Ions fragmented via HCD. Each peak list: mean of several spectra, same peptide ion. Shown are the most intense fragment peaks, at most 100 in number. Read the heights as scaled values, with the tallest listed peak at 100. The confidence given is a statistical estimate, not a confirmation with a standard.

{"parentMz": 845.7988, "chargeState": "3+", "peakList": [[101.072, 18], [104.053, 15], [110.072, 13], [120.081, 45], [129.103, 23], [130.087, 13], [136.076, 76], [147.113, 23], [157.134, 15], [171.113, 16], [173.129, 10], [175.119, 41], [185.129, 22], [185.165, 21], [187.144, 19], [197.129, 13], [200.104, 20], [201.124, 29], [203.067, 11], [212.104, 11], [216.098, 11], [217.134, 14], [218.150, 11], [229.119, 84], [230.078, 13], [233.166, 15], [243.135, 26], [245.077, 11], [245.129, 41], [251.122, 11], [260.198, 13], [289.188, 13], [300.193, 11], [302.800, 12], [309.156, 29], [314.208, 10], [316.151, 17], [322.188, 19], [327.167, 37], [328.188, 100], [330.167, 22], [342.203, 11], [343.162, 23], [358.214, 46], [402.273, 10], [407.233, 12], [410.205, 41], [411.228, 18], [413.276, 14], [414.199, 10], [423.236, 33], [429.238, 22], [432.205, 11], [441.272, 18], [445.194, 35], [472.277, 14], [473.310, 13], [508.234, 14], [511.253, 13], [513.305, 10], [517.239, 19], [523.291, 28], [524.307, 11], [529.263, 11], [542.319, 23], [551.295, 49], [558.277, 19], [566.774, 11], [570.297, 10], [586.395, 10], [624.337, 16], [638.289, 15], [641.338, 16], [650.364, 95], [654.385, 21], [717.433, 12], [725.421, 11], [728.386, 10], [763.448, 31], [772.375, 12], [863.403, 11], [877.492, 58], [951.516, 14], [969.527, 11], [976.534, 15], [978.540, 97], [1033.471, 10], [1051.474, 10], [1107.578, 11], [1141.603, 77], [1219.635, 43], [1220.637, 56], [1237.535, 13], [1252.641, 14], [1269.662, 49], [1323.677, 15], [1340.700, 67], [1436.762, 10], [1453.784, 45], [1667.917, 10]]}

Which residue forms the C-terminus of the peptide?
Arginine, i.e. R.

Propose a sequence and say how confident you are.
LDVITPTQTIIAQYTNIVQTFR
Match probability: 0.99

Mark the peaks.
101.072 is imm Q | 120.081 is imm F | 136.076 is imm Y | 157.134 is IA-28 internal | 175.119 is y1 | 185.129 is IA internal | 200.104 is AQ internal | 201.124 is a2 | 216.098 is TN internal | 229.119 is b2 | 300.193 is a3 | 309.156 is PTQ-18 internal | 314.208 is VIT internal | 322.188 is y2 | 327.167 is PTQ internal | 328.188 is b3 | 413.276 is a4 | 423.236 is y3 | 429.238 is DVIT internal | 441.272 is b4 | 524.307 is b5-18 | 542.319 is b5 | 551.295 is y4 | 650.364 is y5 | 654.385 is PTQTII internal | 763.448 is y6 | 877.492 is y7 | 951.516 is b9-18 | 969.527 is b9 | 978.540 is y8 | 1141.603 is y9 | 1252.641 is y10-17 | 1269.662 is y10 | 1323.677 is y11-17 | 1340.700 is y11 | 1436.762 is y12-17 | 1453.784 is y12 | 1667.917 is y14

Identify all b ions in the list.
b2, b3, b4, b5 and b9.

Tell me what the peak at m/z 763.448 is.
mz=763.448; ion=y6; description=the last 6 residues (IVQTFR), charge 1+

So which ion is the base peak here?
That peak, m/z 328.188, is b3: the first 3 residues (LDV), charge 1+.